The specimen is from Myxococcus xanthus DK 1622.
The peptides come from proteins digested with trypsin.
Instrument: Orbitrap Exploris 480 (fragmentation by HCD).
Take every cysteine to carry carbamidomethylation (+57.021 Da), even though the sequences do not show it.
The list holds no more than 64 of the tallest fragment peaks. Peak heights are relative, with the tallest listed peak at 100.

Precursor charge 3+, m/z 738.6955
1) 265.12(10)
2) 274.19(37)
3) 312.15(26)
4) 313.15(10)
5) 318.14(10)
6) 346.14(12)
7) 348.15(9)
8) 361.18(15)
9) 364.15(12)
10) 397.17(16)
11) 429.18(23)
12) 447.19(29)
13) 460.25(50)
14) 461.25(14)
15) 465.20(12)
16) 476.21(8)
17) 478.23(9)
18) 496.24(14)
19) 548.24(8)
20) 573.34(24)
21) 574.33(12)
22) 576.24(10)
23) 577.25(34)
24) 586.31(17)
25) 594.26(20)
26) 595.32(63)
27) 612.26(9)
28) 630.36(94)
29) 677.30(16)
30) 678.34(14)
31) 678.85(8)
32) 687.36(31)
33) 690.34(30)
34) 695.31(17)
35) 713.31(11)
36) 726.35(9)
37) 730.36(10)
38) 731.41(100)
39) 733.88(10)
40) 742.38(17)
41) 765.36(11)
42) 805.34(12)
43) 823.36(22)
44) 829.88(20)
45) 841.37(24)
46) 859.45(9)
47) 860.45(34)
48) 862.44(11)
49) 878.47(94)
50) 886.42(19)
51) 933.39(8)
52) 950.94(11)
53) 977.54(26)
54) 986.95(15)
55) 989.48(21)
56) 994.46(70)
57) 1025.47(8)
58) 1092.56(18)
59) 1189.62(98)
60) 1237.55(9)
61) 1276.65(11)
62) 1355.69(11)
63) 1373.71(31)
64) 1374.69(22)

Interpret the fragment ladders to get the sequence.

Precursor record: m/z 738.6955 | charge 3+ | neutral mass 2213.065 Da.

y ladder from the C-terminus, baseline water + proton = 19.018:
y2 274.19: +255.17 = tentatively R + V, order unknown
y 460.25: +186.06 = tentatively W, or A + D, or E + G, order unknown
y 573.34: +113.09 = L/I
y 630.36: +57.02 = G
y 731.41: +101.05 = T
y 878.47: +147.06 = F
y 977.54: +99.07 = V
y 1092.56: +115.02 = D
y 1189.62: +97.06 = P
y 1276.65: +87.03 = S
y 1373.71: +97.06 = P
From the last y ion up to MH+: 840.36 = a gap that this step does not resolve

b series read N-terminus first; origin at a proton (1.007):
b 364.15: +363.14 = a gap that this step does not resolve
b 465.20: +101.05 = T
b 612.26: +147.06 = F
b 713.31: +101.05 = T
b 841.37: +128.06 = Q
b 1025.47: +184.10 = tentatively P + S, order unknown
b 1237.55: +212.08 = tentatively D + P, order unknown

That gives <gap 363.14>TFTQPSPDVFTGL<gap 186.06><gap 255.17>; these steps do not settle the rest. Read L as L or I.

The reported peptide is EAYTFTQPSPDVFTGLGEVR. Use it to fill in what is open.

Gap 363.14 -> EAY (363.143)
Gap 186.06 -> GE (186.064)
Gap 255.17 -> VR (255.170)
Calculated mass 2213.064 Da; observed 2213.065 Da.

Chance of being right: 0.99
Assignments: 274.19 y2, 460.25 y4, 573.34 y5, 630.36 y6, 731.41 y7, 878.47 y8, 977.54 y9, 1092.56 y10, 1189.62 y11, 595.32 y11++, 1276.65 y12, 1373.71 y13, 687.36 y13++, 364.15 b3, 465.20 b4, 612.26 b5, 713.31 b6, 841.37 b7, 1025.47 b9, 1237.55 b11, 860.45 y8-H2O, 586.31 y11-H2O++, 1355.69 y13-H2O, 678.85 y13-NH3++, 742.38 y14-H2O++, 346.14 b3-H2O, 447.19 b4-H2O, 594.26 b5-H2O, 695.31 b6-H2O, 823.36 b7-H2O, 265.12 internal-YT, 312.15 internal-PDV, 313.15 internal-QPS, 397.17 internal-PSPD, 478.23 internal-TFTQ, 496.24 internal-PSPDV